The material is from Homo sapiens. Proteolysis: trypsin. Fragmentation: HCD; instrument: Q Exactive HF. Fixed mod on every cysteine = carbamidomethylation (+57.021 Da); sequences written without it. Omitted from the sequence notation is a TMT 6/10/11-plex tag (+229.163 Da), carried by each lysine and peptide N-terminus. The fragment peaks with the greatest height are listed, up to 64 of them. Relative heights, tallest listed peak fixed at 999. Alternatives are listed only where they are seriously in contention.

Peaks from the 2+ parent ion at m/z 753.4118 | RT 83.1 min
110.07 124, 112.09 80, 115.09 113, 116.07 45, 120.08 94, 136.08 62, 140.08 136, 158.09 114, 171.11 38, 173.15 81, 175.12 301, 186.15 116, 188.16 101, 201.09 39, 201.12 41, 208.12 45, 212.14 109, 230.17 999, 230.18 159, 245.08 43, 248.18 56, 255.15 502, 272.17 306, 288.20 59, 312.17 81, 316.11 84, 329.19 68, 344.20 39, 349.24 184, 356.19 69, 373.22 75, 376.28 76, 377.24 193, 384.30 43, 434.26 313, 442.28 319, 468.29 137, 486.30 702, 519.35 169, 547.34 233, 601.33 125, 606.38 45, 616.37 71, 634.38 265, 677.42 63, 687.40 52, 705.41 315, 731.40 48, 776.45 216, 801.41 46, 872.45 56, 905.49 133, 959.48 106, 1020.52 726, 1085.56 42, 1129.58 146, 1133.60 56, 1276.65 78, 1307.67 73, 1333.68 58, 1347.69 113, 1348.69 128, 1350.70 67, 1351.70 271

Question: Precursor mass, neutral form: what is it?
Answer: Neutral mass: 1504.809 Da; formula: (m/z − 1.00728) × 2.

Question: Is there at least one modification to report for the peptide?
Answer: No, none.

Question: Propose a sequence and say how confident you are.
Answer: FGLSAAEDITPR (0.99)

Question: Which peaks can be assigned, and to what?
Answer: immonium R-NH3 112.09 | immonium F 120.08 | y(1)-NH3 158.09 | GL internal 171.11 | y(1) 175.12 | AE internal 201.09 | LS internal 201.12 | intact tag 230.17 | ED internal 245.08 | y(2)-NH3 255.15 | y(2) 272.17 | AED internal 316.11 | a(1) 349.24 | y(3)-NH3 356.19 | y(3) 373.22 | b(1) 377.24 | b(2) 434.26 | y(4)-H2O 468.29 | y(4) 486.30 | a(3) 519.35 | b(3) 547.34 | y(5) 601.33 | a(4) 606.38 | b(4)-H2O 616.37 | b(4) 634.38 | a(5) 677.42 | b(5)-H2O 687.40 | b(5) 705.41 | b(6) 776.45 | y(7) 801.41 | y(8) 872.45 | b(7) 905.49 | y(9) 959.48 | b(8) 1020.52 | y(11) 1129.58 | b(9) 1133.60

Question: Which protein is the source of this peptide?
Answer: Protein PAXX (PAXX, Q9BUH6), residues 64 to 75.